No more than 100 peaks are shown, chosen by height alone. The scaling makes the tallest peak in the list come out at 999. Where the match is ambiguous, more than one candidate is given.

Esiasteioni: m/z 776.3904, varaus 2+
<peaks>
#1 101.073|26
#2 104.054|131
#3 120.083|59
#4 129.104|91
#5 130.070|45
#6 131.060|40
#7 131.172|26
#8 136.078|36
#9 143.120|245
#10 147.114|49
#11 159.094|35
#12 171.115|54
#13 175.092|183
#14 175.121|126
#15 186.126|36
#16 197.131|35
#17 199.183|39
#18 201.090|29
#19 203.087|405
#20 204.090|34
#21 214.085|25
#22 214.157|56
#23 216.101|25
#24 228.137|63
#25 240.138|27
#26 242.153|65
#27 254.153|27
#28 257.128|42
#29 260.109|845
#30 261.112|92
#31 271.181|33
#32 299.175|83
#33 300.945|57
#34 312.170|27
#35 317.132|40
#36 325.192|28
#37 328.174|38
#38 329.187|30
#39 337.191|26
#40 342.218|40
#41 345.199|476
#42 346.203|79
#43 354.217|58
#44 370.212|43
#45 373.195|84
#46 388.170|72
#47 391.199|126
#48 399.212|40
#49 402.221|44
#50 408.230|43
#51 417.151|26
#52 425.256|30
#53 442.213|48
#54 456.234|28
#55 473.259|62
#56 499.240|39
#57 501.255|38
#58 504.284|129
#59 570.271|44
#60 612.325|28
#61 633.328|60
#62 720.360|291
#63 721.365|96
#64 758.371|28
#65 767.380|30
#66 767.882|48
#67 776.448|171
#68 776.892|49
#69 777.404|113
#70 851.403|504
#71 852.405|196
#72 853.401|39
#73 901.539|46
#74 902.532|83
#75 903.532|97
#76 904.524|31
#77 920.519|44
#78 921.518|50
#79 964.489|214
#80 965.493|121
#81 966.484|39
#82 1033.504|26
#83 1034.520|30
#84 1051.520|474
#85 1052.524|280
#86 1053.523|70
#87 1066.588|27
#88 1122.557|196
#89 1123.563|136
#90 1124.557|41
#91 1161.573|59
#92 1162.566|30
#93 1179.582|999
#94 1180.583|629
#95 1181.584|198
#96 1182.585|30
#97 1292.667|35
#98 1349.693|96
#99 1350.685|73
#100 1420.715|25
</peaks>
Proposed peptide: MAGIGASIMSEISER
Certainty: 99%
Other possibilities: none
Elemental formula: C63H110N18O23S2
Mass error: +14.8 ppm
Bonds covered: 13 of 14
Peak assignments: {"104.054": "imm M", "143.120": "int(GI-CO)", "171.115": "int(GI)", "175.092": "a2", "175.121": "y1", "203.087": "b2", "204.090": "b2 M+1", "216.101": "int(GAS)", "228.137": "int(GIG)", "242.153": "int(AGI)", "260.109": "b3", "261.112": "b3 M+1", "299.175": "int(AGIG)", "329.187": "int(IGAS)", "345.199": "a4", "346.203": "a4 M+1", "373.195": "b4", "391.199": "y3", "473.259": "a6", "501.255": "b6", "504.284": "y4", "633.328": "y5", "720.360": "y6", "721.365": "y6 M+1", "767.380": "parent-H2O++", "767.882": "parent-NH3++", "851.403": "y7", "852.405": "y7 M+1", "853.401": "y7 M+2", "964.489": "y8", "965.493": "y8 M+1", "1033.504": "y9-H2O", "1051.520": "y9", "1052.524": "y9 M+1", "1053.523": "y9 M+2", "1122.557": "y10", "1123.563": "y10 M+1", "1124.557": "y10 M+2", "1161.573": "b12", "1179.582": "y11", "1180.583": "y11 M+1", "1181.584": "y11 M+2", "1182.585": "y11 M+3", "1292.667": "y12", "1349.693": "y13", "1350.685": "y13 M+1", "1420.715": "y14"}

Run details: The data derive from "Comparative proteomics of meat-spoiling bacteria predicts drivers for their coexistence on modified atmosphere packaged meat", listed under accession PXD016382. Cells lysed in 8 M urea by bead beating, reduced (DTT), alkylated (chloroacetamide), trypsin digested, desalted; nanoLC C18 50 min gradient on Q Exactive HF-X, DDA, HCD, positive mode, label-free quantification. The sample: material: bacterial cells; medium: meat simulation medium; time: exponential growth phase. Digestion of the proteins employed trypsin. Instrument: Q Exactive HF-X; fragmentation: HCD.